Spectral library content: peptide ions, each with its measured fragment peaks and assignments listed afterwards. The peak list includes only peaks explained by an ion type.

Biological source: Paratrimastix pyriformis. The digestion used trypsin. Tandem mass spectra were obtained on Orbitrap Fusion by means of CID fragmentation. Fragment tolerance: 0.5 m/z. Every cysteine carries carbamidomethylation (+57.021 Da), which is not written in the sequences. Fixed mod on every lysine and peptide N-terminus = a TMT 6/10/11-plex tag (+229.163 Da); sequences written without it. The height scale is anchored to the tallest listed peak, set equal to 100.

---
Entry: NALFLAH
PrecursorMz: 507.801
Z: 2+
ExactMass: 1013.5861
x: [859.58,788.55,156.07,498.83,675.45,227.21,528.31,487.43,860.75,209.11,340.33]
int: [100,40,27,25,23,12,7,7,6,3,3]
assignment: ["b6","b5","y1","parent-H2O 2+","b4","y2","b3","y4","b6 iso1","y2-H2O","y3"]
Chance of being right: 0.95